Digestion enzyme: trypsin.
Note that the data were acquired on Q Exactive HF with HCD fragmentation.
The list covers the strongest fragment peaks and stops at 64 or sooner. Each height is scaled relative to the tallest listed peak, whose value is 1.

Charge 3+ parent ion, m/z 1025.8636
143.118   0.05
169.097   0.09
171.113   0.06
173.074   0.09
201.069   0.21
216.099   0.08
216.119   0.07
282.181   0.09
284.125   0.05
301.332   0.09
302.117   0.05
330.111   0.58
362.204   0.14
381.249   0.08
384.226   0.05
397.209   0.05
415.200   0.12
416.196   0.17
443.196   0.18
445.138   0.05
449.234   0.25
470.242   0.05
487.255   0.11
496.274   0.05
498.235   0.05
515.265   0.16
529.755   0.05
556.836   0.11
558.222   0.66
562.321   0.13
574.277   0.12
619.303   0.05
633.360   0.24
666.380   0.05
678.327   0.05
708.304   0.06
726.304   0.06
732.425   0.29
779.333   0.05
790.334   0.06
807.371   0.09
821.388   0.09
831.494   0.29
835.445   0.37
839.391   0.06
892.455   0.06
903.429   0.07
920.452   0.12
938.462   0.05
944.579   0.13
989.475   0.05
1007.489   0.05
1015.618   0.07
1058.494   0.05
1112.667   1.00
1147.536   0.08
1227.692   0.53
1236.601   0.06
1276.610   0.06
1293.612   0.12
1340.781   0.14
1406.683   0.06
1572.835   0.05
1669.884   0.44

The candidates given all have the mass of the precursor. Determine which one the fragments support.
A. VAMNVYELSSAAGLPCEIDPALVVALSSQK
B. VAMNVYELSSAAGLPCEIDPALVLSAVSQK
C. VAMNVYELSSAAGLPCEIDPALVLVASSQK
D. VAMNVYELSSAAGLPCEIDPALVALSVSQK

A, i.e. VAMNVYELSSAAGLPCEIDPALVVALSSQK. Tally of matched b and y ions: 25 for A, 22 for B, 23 for C and 22 for D.

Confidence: 99%
Annotation:
mz,ion
362.204,y3
449.234,y4
562.321,y5
633.360,y6
732.425,y7
831.494,y8
944.579,y9
1015.618,y10
1112.667,y11
556.836,y11++
1227.692,y12
1340.781,y13
1572.835,y15
1669.884,y16
835.445,y16++
171.113,b2
416.196,b4
515.265,b5
678.327,b6
807.371,b7
920.452,b8
1007.489,b9
1236.601,b12
1293.612,b13
1406.683,b14
216.119,y4-H2O++
498.235,b5-NH3
903.429,b8-NH3
989.475,b9-H2O
1147.536,b11-H2O
143.118,a2
892.455,a8
169.097,int. PA
173.074,int. PC-CO
201.069,int. PC
216.099,int. SQ
282.181,int. PAL
284.125,int. DPA
330.111,int. PCE
381.249,int. PALV
397.209,int. IDPA
443.196,int. LPCE
558.222,int. PCEID